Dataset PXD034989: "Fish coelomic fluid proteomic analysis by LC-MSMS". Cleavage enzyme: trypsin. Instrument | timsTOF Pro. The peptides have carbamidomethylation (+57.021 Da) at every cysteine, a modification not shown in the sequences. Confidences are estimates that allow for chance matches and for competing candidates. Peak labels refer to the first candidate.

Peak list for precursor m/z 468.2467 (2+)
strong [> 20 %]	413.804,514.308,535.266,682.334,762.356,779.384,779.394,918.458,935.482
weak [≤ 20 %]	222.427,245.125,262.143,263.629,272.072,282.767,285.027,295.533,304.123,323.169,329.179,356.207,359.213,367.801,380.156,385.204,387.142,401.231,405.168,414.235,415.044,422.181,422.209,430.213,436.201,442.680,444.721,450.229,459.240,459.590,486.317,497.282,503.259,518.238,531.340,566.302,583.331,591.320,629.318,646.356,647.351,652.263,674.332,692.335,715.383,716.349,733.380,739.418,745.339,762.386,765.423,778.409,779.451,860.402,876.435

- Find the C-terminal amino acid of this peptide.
  Residue: arginine (R).

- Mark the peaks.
  422.181 = y3 +CSR; 535.266 = y4 +L; 682.334 = y5 +F; 779.384 = y6 +P; 401.231 = b3 +RPF; 514.308 = b4 +L; 674.332 = b5 +C; 245.125 = y2-NH3; 518.238 = y4-NH3; 762.356 = y6-NH3; 497.282 = b4-NH3; 486.317 = a4; 459.240 = p-H2O++; 935.482 = p

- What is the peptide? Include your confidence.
  RPFLCSR - 0.95

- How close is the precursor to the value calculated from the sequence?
  The calculated m/z equals 468.2476; accordingly, the error equals -2.0 ppm.